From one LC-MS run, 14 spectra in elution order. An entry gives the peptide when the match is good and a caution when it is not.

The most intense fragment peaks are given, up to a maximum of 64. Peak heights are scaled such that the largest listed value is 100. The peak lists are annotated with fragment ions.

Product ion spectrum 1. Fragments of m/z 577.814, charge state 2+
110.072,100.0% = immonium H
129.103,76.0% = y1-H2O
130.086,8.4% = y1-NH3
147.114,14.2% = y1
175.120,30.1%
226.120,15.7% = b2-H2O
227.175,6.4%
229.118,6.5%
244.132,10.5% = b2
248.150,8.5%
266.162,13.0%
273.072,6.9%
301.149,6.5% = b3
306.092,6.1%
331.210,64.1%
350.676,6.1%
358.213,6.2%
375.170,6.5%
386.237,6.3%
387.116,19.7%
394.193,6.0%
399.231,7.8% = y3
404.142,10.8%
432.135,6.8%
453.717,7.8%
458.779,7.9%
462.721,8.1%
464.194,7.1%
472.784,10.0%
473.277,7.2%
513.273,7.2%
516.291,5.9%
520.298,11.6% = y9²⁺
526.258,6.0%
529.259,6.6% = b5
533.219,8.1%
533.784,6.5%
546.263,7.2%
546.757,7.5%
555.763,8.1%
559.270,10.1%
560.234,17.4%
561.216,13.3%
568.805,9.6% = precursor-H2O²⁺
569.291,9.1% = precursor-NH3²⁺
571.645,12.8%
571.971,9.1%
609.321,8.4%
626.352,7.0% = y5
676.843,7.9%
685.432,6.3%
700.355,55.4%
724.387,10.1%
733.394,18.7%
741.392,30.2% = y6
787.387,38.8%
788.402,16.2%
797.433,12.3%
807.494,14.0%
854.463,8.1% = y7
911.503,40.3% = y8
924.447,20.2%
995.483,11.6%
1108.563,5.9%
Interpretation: DKGIDQVH[Oxidation]VK (moderate, 75%)

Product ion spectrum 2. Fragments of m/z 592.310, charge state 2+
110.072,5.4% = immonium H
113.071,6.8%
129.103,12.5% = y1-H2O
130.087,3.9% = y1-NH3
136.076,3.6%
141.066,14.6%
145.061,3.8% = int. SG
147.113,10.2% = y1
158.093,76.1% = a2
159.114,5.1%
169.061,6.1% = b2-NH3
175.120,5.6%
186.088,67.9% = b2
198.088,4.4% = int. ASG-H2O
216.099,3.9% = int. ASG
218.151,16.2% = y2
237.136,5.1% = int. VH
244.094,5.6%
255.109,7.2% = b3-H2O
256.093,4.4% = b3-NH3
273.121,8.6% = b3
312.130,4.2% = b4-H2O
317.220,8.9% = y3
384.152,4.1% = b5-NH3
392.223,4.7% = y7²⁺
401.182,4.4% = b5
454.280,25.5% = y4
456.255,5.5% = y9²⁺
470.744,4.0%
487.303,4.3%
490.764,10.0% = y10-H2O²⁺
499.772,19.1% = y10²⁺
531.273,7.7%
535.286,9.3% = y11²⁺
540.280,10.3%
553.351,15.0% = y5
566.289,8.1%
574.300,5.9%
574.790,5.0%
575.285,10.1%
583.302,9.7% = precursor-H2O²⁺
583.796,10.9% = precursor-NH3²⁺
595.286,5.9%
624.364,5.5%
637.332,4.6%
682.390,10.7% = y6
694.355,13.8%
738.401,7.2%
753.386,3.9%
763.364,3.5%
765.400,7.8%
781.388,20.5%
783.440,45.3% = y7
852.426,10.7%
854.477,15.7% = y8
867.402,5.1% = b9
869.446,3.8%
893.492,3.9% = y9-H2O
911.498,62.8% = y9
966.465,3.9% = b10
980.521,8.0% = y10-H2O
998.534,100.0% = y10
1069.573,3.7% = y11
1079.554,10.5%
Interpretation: NASGATEVHVAK (very strong, 99%)
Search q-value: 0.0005
Protein's organism: Nitratidesulfovibrio vulgaris

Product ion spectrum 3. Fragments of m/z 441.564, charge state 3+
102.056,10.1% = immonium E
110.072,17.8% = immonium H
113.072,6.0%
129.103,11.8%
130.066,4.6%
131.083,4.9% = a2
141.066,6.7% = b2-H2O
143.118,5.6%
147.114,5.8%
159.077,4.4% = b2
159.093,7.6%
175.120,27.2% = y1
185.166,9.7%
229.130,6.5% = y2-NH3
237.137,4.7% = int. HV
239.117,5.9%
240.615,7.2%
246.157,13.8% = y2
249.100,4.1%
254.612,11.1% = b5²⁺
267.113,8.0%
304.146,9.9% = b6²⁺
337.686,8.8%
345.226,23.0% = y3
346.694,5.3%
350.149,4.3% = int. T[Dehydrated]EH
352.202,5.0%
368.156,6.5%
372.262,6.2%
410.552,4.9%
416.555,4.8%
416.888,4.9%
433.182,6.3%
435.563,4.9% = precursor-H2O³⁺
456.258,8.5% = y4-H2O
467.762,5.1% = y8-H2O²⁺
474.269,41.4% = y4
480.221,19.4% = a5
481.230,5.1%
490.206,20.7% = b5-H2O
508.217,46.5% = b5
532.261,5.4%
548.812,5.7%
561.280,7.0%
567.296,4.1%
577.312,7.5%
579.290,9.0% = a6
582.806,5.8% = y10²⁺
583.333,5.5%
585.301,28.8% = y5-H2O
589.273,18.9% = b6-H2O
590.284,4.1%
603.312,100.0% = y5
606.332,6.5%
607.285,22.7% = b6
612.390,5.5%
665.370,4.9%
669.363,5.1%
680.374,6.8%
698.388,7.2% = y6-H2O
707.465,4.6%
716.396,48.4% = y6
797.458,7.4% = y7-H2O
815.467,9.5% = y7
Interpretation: GTT[Dehydrated]EHVIEEVAR (weak, 55%); alternatively GTTE[Dehydrated]HVIEEVAR (very weak, 20%)

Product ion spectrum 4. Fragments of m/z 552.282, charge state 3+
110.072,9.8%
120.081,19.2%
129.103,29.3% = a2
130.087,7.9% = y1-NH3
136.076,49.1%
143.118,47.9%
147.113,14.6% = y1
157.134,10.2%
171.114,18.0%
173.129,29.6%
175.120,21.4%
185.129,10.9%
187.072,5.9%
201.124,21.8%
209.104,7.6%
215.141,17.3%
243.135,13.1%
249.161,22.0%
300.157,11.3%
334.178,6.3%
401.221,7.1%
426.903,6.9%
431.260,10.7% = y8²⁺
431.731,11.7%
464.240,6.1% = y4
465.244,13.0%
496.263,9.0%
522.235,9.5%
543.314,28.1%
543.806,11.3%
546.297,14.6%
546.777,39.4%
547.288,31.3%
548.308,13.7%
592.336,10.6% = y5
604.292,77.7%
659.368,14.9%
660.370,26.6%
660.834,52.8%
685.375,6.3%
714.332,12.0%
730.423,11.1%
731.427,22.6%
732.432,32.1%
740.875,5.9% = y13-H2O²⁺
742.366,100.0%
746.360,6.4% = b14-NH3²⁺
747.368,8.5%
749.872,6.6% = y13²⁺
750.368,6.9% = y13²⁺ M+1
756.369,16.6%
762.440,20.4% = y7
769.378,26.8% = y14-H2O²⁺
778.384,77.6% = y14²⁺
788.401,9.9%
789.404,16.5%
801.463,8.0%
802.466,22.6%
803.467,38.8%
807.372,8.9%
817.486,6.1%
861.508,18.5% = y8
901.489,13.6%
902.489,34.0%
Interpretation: VGEEVEIVGIKDTTK with a calcium ion in place of two protons (+37.947 Da); the site is not settled (strong, 90%); alternatively AVYIDTEGTFRPER via the M+1 peak (very weak, 5%)
Protein's organism: Nitratidesulfovibrio vulgaris

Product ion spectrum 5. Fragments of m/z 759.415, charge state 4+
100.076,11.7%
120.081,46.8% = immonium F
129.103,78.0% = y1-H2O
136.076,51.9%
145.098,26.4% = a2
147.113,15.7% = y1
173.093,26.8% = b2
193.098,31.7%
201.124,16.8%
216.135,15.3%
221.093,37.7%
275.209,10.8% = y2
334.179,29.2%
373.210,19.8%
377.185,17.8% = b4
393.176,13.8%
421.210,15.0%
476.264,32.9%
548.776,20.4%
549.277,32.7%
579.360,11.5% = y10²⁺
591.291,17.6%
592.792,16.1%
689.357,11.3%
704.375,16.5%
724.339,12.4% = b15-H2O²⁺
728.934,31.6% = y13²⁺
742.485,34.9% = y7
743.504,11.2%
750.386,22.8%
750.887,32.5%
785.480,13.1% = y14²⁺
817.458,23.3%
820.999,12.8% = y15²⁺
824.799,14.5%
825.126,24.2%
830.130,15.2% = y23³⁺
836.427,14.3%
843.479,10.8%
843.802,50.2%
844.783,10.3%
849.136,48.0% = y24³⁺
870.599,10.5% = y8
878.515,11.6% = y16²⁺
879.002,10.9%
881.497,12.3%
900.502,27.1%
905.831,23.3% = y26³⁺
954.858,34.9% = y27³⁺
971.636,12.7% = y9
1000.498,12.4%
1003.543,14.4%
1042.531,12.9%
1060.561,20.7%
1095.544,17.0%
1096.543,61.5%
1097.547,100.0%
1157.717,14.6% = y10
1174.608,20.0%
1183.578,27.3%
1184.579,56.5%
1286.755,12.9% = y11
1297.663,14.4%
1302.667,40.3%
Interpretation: ATFGIGP[Oxidation]GDKATFDALGIEWTKPVGTIKK (moderate, 65%)

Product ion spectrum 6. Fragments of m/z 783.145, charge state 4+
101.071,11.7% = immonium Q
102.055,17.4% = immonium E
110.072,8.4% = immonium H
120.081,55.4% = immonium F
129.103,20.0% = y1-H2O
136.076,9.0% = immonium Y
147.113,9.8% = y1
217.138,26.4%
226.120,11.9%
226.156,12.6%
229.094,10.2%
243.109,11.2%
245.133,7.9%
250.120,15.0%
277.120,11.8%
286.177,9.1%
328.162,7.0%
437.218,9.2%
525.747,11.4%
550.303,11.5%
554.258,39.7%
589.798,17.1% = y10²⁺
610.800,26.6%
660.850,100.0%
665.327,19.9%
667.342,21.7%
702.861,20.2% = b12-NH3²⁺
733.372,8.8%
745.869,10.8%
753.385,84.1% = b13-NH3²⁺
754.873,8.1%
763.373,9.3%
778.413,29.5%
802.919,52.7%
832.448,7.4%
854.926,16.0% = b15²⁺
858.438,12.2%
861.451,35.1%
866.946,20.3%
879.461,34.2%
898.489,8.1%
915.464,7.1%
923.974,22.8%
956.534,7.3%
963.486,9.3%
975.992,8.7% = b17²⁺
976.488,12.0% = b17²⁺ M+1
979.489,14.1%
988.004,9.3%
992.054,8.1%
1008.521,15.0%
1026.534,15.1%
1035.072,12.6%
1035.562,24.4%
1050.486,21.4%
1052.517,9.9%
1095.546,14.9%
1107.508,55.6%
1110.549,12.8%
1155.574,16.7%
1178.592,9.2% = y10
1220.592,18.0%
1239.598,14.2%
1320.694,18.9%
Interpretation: FAPQPMKEEHLLTGELEPTNEWYAVAK via the M+1 peak (weak, 50%)

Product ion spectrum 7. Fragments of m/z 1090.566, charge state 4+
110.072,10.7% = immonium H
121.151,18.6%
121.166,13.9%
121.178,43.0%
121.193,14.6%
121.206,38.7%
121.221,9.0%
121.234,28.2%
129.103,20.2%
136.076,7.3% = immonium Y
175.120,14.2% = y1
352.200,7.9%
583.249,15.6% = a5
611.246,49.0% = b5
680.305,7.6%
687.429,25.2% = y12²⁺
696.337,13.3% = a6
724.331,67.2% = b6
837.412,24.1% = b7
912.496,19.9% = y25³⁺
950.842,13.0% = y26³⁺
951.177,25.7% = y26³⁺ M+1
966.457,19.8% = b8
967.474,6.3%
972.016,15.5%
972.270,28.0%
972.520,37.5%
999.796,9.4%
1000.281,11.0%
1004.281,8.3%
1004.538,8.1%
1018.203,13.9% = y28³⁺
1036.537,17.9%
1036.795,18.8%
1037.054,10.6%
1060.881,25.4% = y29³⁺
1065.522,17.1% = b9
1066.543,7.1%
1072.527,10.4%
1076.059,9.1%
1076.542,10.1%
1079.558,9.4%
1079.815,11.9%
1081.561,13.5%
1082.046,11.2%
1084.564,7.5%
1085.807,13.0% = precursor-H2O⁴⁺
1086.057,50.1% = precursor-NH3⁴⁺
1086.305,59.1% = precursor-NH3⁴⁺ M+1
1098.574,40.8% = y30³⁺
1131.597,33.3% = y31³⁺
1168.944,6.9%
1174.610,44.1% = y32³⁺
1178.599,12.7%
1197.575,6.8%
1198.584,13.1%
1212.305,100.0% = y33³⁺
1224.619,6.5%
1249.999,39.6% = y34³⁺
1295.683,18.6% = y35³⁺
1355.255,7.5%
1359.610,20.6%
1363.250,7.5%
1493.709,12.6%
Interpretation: SEEQHILEVLQSDDAEQVREAAYSAGELRLEAAVPHLVR via the M+1 peak (strong, 85%)
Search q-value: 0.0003
Protein's organism: Nitratidesulfovibrio vulgaris

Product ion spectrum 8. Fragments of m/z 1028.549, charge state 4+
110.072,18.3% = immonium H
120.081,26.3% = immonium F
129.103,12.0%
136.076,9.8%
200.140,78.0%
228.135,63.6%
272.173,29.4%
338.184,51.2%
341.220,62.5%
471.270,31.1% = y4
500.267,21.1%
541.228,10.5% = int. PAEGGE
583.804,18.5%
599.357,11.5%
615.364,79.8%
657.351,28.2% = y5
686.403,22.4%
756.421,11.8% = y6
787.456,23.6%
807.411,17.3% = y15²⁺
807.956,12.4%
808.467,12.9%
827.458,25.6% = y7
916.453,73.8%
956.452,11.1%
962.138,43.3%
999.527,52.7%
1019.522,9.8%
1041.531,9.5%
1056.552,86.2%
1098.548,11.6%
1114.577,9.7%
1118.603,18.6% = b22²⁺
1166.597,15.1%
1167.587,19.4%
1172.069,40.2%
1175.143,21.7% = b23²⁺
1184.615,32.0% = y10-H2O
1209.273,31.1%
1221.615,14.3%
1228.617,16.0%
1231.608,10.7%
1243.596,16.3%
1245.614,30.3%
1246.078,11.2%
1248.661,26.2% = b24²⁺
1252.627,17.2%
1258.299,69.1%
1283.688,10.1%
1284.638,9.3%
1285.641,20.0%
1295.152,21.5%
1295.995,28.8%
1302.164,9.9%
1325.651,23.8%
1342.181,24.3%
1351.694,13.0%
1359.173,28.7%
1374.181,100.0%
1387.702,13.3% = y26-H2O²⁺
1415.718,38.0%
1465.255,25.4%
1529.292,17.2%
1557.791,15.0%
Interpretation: SIAASIGEHLPQLGHLPDGTLQLFPAEGGEFVAVWPAQR via the M+2 peak (weak, 60%)

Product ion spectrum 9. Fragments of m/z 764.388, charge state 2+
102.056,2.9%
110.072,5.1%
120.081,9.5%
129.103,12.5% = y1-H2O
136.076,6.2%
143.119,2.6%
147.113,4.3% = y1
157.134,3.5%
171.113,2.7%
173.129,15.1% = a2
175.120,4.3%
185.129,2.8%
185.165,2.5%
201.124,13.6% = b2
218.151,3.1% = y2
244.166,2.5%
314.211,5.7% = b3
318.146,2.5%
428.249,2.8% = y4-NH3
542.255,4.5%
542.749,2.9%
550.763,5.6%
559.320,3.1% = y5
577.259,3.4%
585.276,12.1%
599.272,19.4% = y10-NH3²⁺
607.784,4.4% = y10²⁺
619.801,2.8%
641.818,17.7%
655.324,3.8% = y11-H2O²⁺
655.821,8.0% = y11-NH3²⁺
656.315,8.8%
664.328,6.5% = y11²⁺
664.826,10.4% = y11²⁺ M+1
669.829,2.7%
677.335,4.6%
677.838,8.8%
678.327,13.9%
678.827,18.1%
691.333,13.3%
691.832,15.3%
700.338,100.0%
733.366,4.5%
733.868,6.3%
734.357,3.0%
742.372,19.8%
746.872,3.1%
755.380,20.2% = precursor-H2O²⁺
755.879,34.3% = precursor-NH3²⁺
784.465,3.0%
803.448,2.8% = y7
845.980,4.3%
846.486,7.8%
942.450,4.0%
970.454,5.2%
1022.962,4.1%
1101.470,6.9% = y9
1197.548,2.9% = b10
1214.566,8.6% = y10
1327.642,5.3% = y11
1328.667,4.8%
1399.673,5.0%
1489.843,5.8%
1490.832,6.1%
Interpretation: TVILMEMINNIAK + a calcium ion in place of two protons (+37.947 Da) (site open) (strong, 90%)
Protein's organism: Nitratidesulfovibrio vulgaris

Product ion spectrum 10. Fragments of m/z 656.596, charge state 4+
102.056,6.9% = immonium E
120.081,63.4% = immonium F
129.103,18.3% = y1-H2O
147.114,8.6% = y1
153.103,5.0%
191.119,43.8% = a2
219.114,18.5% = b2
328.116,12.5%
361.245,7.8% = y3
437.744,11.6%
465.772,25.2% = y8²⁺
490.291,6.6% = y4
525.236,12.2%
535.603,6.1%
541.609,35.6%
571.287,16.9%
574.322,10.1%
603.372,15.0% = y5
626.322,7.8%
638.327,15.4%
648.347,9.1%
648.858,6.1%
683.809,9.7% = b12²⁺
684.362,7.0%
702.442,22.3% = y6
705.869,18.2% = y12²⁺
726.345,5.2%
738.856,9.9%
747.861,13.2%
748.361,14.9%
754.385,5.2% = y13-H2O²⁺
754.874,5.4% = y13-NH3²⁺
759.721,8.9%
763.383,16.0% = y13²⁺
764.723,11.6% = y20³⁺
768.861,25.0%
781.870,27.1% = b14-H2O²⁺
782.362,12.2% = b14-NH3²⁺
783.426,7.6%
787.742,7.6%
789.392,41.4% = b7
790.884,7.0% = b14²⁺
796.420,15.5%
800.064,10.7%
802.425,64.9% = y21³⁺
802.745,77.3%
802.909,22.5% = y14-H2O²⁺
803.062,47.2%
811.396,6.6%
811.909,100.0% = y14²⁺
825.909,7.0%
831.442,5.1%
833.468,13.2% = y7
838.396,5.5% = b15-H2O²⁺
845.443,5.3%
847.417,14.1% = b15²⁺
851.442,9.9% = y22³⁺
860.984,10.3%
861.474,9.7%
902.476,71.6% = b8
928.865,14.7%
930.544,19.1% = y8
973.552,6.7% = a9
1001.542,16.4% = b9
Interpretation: AFIERGDLVPDDITIPMVLETLK, carrying a potassium ion in place of a proton (+37.956 Da) at an undetermined site (strong, 90%)
Protein's organism: Nitratidesulfovibrio vulgaris

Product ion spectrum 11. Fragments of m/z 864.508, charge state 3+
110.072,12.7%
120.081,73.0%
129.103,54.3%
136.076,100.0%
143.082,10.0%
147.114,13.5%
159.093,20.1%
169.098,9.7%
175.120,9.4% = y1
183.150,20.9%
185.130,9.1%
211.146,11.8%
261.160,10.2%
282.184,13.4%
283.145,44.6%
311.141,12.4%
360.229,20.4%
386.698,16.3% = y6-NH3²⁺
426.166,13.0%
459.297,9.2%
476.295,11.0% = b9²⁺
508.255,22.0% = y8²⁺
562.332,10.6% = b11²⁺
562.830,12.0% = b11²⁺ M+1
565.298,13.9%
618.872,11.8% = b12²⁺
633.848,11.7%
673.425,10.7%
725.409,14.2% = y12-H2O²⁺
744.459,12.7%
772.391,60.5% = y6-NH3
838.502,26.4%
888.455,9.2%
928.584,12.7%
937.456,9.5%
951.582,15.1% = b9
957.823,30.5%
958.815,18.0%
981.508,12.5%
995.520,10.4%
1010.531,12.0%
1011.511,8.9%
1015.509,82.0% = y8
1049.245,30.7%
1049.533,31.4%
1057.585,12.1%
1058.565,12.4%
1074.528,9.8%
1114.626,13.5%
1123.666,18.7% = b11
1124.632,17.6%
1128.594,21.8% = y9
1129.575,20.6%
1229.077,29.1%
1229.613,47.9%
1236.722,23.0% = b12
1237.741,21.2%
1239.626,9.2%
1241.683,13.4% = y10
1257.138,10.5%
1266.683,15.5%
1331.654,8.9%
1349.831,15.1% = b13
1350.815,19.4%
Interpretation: GLLILRDVADGLLILPEEVEKER via the M+1 peak (moderate, 80%)

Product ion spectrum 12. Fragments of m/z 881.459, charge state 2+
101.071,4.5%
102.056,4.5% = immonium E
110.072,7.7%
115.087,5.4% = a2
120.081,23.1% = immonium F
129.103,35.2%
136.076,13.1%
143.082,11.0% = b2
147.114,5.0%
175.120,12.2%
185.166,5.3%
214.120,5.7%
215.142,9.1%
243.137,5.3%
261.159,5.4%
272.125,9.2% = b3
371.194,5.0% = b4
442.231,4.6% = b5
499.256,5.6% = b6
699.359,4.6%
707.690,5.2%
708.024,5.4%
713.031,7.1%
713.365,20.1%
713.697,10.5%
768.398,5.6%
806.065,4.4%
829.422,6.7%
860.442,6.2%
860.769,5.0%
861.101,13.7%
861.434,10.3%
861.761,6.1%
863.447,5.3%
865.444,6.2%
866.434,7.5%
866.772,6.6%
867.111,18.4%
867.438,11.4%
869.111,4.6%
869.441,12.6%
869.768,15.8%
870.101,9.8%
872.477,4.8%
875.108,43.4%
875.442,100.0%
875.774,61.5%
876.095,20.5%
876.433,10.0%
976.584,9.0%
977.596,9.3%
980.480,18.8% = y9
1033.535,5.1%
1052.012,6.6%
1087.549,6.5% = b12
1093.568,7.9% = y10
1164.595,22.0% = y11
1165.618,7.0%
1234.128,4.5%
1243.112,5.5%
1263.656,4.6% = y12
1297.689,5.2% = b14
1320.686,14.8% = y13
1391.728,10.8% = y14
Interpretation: AAEVAGVALPDAPLFLEG with a sodium ion in place of a proton (+21.982 Da) (unlocalised) (strong, 90%)
Protein's organism: Nitratidesulfovibrio vulgaris

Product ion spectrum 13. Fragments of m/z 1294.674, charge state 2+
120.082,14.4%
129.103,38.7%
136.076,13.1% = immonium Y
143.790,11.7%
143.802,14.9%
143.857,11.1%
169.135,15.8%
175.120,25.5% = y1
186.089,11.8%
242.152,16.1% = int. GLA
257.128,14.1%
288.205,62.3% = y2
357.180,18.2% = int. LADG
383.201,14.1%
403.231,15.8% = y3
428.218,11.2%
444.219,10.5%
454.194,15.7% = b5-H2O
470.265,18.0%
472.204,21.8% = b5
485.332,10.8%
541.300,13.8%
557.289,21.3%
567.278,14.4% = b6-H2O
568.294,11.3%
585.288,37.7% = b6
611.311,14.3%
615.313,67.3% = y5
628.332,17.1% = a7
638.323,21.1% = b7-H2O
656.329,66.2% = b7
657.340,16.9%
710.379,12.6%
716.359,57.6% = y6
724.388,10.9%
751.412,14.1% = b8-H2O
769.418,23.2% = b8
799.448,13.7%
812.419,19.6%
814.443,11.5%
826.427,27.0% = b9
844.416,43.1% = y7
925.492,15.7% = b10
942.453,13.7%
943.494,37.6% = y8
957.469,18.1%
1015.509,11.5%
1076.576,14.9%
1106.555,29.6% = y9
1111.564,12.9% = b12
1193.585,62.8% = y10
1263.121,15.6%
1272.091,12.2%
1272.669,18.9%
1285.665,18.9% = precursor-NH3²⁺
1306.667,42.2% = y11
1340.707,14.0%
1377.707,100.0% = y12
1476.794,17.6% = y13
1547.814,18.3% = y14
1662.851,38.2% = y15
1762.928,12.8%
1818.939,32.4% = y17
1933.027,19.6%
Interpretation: DLADGLALGVDAVALSYVQTPDDIR via the M+1 peak (very strong, 99%)
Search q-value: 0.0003
Protein's organism: Nitratidesulfovibrio vulgaris

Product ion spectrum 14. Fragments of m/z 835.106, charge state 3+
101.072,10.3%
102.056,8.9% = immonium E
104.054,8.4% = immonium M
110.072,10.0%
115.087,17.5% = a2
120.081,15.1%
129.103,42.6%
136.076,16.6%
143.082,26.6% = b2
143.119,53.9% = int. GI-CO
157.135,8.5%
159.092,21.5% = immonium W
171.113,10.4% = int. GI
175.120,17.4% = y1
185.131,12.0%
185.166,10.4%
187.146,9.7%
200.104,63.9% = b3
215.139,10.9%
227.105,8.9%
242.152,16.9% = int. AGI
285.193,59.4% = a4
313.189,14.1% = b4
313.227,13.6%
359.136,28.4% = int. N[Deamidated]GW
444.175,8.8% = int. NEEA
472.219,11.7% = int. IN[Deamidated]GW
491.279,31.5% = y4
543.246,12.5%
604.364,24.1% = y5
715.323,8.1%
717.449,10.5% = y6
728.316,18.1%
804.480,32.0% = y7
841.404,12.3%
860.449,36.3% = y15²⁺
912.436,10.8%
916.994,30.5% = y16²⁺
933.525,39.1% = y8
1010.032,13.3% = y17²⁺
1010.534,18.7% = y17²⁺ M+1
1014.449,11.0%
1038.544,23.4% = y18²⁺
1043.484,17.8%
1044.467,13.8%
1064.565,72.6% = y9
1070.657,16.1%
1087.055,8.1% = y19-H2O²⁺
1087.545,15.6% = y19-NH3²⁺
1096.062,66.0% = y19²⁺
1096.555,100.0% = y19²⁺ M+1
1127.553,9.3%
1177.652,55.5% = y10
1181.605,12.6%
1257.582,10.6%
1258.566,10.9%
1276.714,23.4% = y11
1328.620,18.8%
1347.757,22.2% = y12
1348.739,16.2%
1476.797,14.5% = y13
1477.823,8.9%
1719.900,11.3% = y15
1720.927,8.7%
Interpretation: AAGIN[Deamidated]GWINEEAVIMESLLGMKR (moderate, 70%); alternatively AAGINGWINEEAVIMESLLGMKR via the M+1 peak (very weak, 25%)
Protein's organism: Nitratidesulfovibrio vulgaris

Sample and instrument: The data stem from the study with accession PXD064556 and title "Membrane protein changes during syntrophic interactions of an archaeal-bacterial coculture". Species listed for the study: Nitratidesulfovibrio vulgaris str. Hildenborough and Methanococcus maripaludis S2. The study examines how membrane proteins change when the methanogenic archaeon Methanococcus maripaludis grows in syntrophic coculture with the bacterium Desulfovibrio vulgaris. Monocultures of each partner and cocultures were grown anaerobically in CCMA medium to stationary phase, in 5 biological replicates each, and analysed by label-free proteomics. Proteolysis: trypsin. The spectra come from Orbitrap Exploris 480, and fragmentation was by HCD.